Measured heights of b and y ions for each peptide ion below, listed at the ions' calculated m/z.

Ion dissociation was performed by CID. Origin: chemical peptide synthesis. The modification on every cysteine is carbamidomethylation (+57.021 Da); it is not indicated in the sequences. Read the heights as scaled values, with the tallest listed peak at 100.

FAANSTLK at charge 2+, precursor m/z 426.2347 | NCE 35
- 147.113  1 (y1)
- 219.113  32 (b2)
- 260.197  1 (y2)
- 290.150  3 (b3)
- 317.182  1 (y6++)
- 352.701  1 (y7++)
- 361.245  1 (y3)
- 404.193  2 (b4)
- 448.277  3 (y4)
- 491.225  1 (b5)
- 562.320  10 (y5)
- 592.273  1 (b6)
- 633.357  100 (y6)
- 704.394  15 (y7)
- 705.357  5 (b7)

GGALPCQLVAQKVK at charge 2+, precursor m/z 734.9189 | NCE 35
- 246.181  1 (y2)
- 299.171  4 (b4)
- 374.276  3 (y3)
- 393.266  1 (y7++)
- 396.224  1 (b5)
- 457.295  1 (y8++)
- 502.335  2 (y4)
- 537.310  1 (y9++)
- 556.255  1 (b6)
- 573.372  12 (y5)
- 585.837  100 (y10++)
- 612.332  1 (b12++)
- 642.379  18 (y11++)
- 661.866  2 (b13++)
- 672.440  7 (y6)
- 677.897  3 (y12++)
- 684.313  2 (b7)
- 706.408  3 (y13++)
- 785.524  4 (y7)
- 797.397  3 (b8)
- 896.466  6 (b9)
- 913.583  4 (y8)
- 967.503  3 (b10)
- 1073.614  4 (y9)
- 1095.562  3 (b11)
- 1170.666  61 (y10)
- 1223.656  2 (b12)
- 1283.750  1 (y11)
- 1322.725  4 (b13)

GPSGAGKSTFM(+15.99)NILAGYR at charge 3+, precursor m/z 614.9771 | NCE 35
- 175.119  1 (y1)
- 198.106  1 (y3++)
- 242.114  2 (b3)
- 278.148  1 (b7++)
- 290.166  1 (y5++)
- 299.135  2 (b4)
- 338.182  2 (y2)
- 346.708  1 (y6++)
- 370.172  5 (b5)
- 372.188  1 (b9++)
- 395.204  19 (y3)
- 403.730  1 (y7++)
- 427.194  2 (b6)
- 445.722  1 (b10++)
- 466.241  33 (y4)
- 477.247  5 (y8++)
- 519.240  4 (b11++)
- 550.781  4 (y9++)
- 555.289  9 (b7)
- 576.261  9 (b12++)
- 579.325  100 (y5)
- 601.305  4 (y10++)
- 632.803  39 (b13++)
- 642.321  1 (b8)
- 644.821  1 (y11++)
- 689.345  11 (b14++)
- 692.409  6 (y6)
- 708.869  2 (y12++)
- 724.864  9 (b15++)
- 737.380  29 (y13++)
- 743.368  3 (b9)
- 753.375  3 (b16++)
- 772.898  8 (y14++)
- 801.409  28 (y15++)
- 806.452  10 (y7)
- 834.906  4 (b17++)
- 844.925  30 (y16++)
- 890.437  4 (b10)
- 893.451  1 (y17++)
- 953.487  3 (y8)
- 1037.472  3 (b11)
- 1100.556  1 (y9)
- 1151.515  1 (b12)
- 1264.599  1 (b13)
- 1288.635  1 (y11)